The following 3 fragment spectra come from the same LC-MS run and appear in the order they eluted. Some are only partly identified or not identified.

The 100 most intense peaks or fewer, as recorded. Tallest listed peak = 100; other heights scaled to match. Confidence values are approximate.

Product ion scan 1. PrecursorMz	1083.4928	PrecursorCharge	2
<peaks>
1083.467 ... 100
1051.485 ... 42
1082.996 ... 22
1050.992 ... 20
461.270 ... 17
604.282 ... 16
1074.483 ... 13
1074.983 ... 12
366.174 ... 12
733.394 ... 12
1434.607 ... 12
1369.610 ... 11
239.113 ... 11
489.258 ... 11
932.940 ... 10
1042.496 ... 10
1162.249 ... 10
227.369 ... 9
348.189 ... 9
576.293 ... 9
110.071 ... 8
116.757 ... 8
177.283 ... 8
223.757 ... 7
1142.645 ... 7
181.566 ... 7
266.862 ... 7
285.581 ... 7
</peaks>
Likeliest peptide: HTHIDKPDC[+57.0215]SGPPM[+15.9949]DISNK with an M+1 precursor
P(correct): 0.65
Other contenders: HTHIDKPDC[+57.0215]SGPP[+15.9949]MDISNK with an M+1 precursor - 0.05; HTHIDKPDC[+57.0215]SGP[+15.9949]PMDISNK with an M+1 precursor - 0.05; HTHIDKP[+15.9949]DC[+57.0215]SGPPMDISNK with an M+1 precursor - 0.05
These differ only in where the modification sits.
Protein: Transmembrane 9 superfamily member 2 (TM9SF2, Q99805)
Fragment ions (best match): 1051.485 [parent-CH4SO++ iso1]; 1050.992 [parent-CH4SO++]; 461.270 [y4]; 604.282 [b5]; 1074.483 [parent-NH3++]; 1074.983 [parent-NH3++ iso1]; 366.174 [int(HID)]; 239.113 [b2]; 489.258 [b4]; 348.189 [y3]; 576.293 [y5]; 110.071 [immonium H]

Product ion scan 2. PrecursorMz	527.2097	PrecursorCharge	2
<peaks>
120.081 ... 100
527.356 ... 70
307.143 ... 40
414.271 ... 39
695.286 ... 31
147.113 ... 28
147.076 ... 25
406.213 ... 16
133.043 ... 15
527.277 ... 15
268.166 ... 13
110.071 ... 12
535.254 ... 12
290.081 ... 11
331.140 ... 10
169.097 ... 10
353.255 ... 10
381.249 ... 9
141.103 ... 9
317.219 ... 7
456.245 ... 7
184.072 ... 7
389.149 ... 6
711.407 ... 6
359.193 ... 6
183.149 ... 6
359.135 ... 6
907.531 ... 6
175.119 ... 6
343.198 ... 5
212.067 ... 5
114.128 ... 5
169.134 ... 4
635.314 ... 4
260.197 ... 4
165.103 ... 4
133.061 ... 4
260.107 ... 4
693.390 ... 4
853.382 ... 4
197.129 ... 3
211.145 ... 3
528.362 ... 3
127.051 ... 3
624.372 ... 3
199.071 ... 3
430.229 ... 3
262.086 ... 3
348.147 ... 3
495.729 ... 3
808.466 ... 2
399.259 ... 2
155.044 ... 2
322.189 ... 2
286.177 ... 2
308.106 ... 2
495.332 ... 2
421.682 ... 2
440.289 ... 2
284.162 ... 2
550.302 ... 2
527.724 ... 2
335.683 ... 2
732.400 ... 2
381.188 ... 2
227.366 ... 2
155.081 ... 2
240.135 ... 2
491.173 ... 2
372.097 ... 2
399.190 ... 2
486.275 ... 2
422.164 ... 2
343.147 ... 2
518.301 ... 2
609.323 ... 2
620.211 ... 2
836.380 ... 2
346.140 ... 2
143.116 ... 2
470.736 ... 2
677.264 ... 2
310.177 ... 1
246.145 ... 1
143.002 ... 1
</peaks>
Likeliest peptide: D[-18.0106]GGFC[+57.0215]EVC[+57.0215]K
P(correct): 0.85
Other contenders: -
Modified residues: dehydration on D1, carbamidomethylation on C5 and carbamidomethylation on C8
Chemical formula: C43H64N12O15S2
Protein: Prosaposin (PSAP, P07602)
Fragment ions: 120.081 [immonium F]; 307.143 [y2]; 695.286 [y5]; 147.113 [y1]; 406.213 [y3]; 133.043 [immonium C(cam)]; 535.254 [y4]; 290.081 [int(C[+57.0215]E)]; 331.140 [a4]; 184.072 [a3]; 389.149 [int(C[+57.0215]EV)]; 359.135 [b4]; 212.067 [b3]; 260.107 [int(VC[+57.0215])]; 127.051 [a2]; 262.086 [int(C[+57.0215]E-CO)]; 348.147 [y5++]; 155.044 [b2]; 308.106 [int(FC[+57.0215])]; 421.682 [y6++]

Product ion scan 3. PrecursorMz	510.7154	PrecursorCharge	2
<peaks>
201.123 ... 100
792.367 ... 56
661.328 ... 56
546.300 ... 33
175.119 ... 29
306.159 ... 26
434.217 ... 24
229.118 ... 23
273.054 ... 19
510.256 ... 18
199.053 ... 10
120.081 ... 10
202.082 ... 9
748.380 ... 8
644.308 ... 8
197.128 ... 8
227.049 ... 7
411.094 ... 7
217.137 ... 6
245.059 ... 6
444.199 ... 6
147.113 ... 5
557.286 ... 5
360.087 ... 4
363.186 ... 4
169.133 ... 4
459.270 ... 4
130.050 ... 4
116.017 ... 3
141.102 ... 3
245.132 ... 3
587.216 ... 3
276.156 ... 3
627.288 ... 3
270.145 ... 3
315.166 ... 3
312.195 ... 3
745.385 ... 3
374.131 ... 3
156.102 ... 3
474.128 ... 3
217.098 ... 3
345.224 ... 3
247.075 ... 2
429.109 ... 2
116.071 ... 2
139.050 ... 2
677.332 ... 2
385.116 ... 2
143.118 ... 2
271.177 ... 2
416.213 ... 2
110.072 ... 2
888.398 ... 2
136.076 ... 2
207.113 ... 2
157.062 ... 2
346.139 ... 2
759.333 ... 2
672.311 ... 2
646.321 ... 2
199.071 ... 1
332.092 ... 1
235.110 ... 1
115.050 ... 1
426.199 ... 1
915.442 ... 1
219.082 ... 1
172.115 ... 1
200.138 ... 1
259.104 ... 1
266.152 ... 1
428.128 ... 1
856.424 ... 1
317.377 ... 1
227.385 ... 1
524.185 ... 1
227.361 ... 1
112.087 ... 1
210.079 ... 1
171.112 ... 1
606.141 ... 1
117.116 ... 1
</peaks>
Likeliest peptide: C[+39.9949]ESNLQMR
P(correct): 0.70
Other contenders: -
Fragment ions: 175.119 [y1]; 306.159 [y2]; 434.217 [y3]; 273.054 [b2]; 748.380 [y6]; 245.059 [a2]; 360.087 [b3]; 116.017 [a1]; 587.216 [b5]; 315.166 [int(SNL)]; 474.128 [b4]; 332.092 [a3]; 112.087 [immonium R-NH3]

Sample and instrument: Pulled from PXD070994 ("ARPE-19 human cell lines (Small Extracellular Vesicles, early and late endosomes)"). The sample was obtained from Homo sapiens. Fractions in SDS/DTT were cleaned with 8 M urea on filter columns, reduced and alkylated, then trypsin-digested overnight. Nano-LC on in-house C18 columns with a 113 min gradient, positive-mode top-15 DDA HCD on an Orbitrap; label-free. The sample: strain: ARPE-19; material: late endosomes; genotype: wild type. The protease used was trypsin. Acquired on Q Exactive HF.